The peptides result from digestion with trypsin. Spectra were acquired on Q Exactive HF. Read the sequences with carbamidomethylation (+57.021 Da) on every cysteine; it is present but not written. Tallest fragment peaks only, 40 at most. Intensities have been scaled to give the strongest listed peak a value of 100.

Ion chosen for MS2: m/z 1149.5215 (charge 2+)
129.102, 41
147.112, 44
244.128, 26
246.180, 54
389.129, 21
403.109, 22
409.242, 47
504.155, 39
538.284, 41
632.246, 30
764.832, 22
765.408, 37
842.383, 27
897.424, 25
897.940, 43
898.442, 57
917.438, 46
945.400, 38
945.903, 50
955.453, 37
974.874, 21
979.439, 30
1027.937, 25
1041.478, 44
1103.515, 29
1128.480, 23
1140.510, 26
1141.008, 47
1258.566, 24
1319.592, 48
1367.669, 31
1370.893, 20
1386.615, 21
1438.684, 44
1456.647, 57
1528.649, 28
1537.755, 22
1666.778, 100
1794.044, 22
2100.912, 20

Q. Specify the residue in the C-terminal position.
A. K, that is, lysine.

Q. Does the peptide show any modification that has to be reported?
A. No, none.

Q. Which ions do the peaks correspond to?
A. 147.11 is y1; 246.18 is y2; 409.24 is y3; 538.28 is y4; 917.44 is y7; 1103.52 is y8; 1319.59 is y10; 1456.65 is y11; 1666.78 is y13; 897.94 is y14^2+; 955.45 is y15^2+; 1041.48 is y17^2+; 389.13 is b4; 504.16 is b5; 632.25 is b6; 842.38 is b8; 979.44 is b9; 1528.65 is b13; 764.83 is b13^2+; 945.40 is b16^2+; 129.10 is y1-18; 1140.51 is prec-18^2+; 1141.01 is prec-17^2+; 244.13 is internal DK; 403.11 is internal DGDD; 898.44 is y14^2+ isotope; 945.90 is b16^2+ isotope

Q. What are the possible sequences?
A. TDGDDKPIHSEWFTMEYVK
Certainty: confident
Next best: none in contention